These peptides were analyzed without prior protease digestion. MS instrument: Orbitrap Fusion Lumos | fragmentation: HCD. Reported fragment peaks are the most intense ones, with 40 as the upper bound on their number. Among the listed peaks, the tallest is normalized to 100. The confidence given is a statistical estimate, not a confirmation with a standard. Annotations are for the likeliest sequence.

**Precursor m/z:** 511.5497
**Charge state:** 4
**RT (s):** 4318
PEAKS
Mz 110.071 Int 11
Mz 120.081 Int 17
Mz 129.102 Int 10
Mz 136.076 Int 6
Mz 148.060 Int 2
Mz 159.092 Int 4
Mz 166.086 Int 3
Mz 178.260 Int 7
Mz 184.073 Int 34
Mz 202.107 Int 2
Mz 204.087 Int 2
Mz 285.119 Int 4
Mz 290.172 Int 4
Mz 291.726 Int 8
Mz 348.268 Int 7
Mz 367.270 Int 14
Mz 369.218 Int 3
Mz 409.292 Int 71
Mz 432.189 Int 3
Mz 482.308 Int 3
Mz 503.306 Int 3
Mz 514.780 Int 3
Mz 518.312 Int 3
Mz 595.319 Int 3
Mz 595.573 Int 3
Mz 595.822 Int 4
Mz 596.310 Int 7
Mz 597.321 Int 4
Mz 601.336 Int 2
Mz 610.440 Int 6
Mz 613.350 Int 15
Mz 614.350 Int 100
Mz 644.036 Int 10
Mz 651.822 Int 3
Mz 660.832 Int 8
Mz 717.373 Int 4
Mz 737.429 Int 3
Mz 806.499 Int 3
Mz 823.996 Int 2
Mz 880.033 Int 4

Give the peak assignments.
148.060 is y1, 285.119 is y2, 432.189 is y3, 514.780 is y8++, 596.310 is y9++, 660.832 is y10++, 717.373 is y11++, 601.336 is y14+++, 644.036 is y15+++, 610.440 is b5, 806.499 is b13++, 880.033 is b14++, 651.822 is y10-H2O++, 110.071 is immonium H, 120.081 is immonium F, 136.076 is immonium Y

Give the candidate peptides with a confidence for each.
{"LKRIVIEYVDRIIFHE": 0.99}

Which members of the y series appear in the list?
y1, y2, y3, y8, y9, y10, y11, y14 and y15.

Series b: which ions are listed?
b5, b13 and b14.

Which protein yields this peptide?
Complement factor I (CFI, P05156), residues 404 to 419.